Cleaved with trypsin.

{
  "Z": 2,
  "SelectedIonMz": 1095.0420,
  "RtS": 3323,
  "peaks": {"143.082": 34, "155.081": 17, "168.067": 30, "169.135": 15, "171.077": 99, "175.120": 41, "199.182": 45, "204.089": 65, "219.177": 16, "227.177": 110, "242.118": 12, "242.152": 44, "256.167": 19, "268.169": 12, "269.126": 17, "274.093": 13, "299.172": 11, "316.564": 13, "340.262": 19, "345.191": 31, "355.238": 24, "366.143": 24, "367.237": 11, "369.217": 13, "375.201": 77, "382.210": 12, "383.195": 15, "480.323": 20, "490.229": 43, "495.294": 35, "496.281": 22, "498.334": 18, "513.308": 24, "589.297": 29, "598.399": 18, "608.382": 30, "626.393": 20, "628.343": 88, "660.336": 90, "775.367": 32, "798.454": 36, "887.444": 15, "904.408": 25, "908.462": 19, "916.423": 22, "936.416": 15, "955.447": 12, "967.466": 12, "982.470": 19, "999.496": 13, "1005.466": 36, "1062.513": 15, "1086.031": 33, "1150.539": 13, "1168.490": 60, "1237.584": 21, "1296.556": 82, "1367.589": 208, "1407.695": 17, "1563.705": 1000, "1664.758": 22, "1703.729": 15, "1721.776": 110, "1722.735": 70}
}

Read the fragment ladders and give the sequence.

The uncharged mass of the precursor at m/z 1095.0420 (2+) is 2188.069 Da.

y ladder as read from the C-terminus, with water plus a proton (19.018) as the base:
y1 175.120: +156.102 = R
y3 375.201: +200.081 = tentatively A + E, order unknown
y4 490.229: +115.028 = D
y5 589.297: +99.068 = V
y6 660.336: +71.039 = A
y7 775.367: +115.031 = D
y8 904.408: +129.041 = E
y9 1005.466: +101.058 = T
y10 1168.490: +163.024 = M(+31.99)
y11 1296.556: +128.066 = Q
y12 1367.589: +71.033 = A
y14 1563.705: +196.116 = tentatively P + V, order unknown
y15 1664.758: +101.053 = T
y16 1721.776: +57.018 = G
Step from the last y ion to MH+: 467.30 = unidentified residues

Start at 1.007 (a proton) and follow the b series from the N-terminus:
b2 227.177: +226.170 = a mass that would fit L/I + L/I
b3 340.262: +113.085 = L/I
b(n) 626.393: +286.131 = unidentified residues

From b 340.262, y 1721.776 and the neutral mass: 128.05 = Q

Reading, N- to C-terminus: [226.170 Da]LQGT[196.116 Da]AQM[Dioxidation]TEDAVD[200.081 Da]R (unresolved stretches are given as masses). I and L are not distinguished.

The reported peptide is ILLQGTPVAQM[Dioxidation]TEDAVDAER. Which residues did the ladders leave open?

IL accounts for the 226.170 gap (calc. 226.168).
PV accounts for the 196.116 gap (calc. 196.121).
AE accounts for the 200.081 gap (calc. 200.080).
Whole peptide: calculated 2188.068 Da, measured 2188.069.

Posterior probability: 0.90
Explained peaks: 175.120 y1, 375.201 y3, 490.229 y4, 589.297 y5, 660.336 y6, 775.367 y7, 904.408 y8, 1005.466 y9, 1168.490 y10, 1296.556 y11, 1367.589 y12, 1563.705 y14, 1664.758 y15, 1721.776 y16, 227.177 b2, 340.262 b3, 626.393 b6, 916.423 y17-H2O++, 608.382 b6-H2O, 199.182 a2, 598.399 a6, 242.152 internal LQ, 268.169 internal PVA, 299.172 internal LQG, 355.238 internal LLQ, 369.217 internal TPVA